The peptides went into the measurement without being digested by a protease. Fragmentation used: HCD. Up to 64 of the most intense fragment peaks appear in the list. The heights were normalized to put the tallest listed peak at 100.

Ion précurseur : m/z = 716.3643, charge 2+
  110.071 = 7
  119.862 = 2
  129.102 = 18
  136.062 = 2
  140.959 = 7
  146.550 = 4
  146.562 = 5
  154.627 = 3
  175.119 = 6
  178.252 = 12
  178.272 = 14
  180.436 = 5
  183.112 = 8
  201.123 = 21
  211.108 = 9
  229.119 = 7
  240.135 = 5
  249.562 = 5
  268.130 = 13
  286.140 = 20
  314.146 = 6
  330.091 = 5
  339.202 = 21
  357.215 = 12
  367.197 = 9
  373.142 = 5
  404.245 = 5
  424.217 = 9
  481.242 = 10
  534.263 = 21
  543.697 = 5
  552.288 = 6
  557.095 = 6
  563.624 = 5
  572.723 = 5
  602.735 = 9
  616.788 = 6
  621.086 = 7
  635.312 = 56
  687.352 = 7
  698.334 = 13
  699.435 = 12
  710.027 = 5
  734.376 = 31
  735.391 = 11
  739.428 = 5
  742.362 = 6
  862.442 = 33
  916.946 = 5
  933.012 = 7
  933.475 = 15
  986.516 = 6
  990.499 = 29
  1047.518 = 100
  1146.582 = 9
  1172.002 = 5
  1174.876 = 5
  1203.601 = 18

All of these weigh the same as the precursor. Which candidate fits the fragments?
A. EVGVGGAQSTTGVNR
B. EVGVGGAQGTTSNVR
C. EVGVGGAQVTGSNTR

EVGVGGAQVTGSNTR, listed as C. Matched b and y ions by option: 11 for A, 11 for B and 13 for C.

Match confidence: 0.99
Peak identities: 175.119: y1; 534.263: y5; 635.312: y6; 734.376: y7; 862.442: y8; 933.475: y9; 990.499: y10; 1047.518: y11; 1146.582: y12; 1203.601: y13; 229.119: b2; 286.140: b3; 698.334: b8; 211.108: b2-H2O; 268.130: b3-H2O; 367.197: b4-H2O; 424.217: b5-H2O; 481.242: b6-H2O; 552.288: b7-H2O; 201.123: a2; 314.146: internal GGAQ